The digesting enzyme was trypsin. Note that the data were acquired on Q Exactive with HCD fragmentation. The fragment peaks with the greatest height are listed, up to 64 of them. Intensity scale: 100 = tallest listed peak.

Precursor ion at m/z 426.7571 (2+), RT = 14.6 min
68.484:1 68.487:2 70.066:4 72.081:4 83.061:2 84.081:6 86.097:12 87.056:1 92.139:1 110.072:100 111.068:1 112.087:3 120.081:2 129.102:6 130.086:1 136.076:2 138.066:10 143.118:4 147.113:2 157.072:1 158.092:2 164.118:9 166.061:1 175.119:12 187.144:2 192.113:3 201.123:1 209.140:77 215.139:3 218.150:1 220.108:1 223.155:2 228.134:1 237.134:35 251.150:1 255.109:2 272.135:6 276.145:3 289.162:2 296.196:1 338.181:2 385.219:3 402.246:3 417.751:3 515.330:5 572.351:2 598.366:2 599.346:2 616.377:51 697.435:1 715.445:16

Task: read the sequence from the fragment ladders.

The uncharged mass of the precursor at m/z 426.7571 (2+) is 851.500 Da.

Here is the y series, read from the C-terminus and starting from water plus a proton (19.018):
y1 175.119: +156.101 = R
y2 289.162: +114.043 = N
y3 402.246: +113.084 = L/I
y4 515.330: +113.084 = L/I
y5 616.377: +101.047 = T
y6 715.445: +99.068 = V
Remaining mass between the last y ion and MH+: 137.06 = H

b ladder from the N-terminus, baseline proton = 1.007:
b2 237.134: +236.127 = a gap consistent with H + V
b3 338.181: +101.047 = T

The match is HVTIINR (calculated mass 851.498 Da). The steps do not tell L from I, so the letters chosen there are not shown by the ladders.

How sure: 99%
Peak annotations:
72.081 → Imm-V
86.097 → Imm-L/I
87.056 → Imm-N
110.072 → Imm-H
112.087 → Imm-R-NH3
158.092 → y1-NH3
175.119 → y1
187.144 → int(TI-CO)
201.123 → int(VT)
209.140 → a2
215.139 → int(TI)
228.134 → int(IN)
237.134 → b2
272.135 → y2-NH3
289.162 → y2
338.181 → b3
385.219 → y3-NH3
402.246 → y3
417.751 → prec-H2O++
515.330 → y4
598.366 → y5-H2O
599.346 → y5-NH3
616.377 → y5
697.435 → y6-H2O
715.445 → y6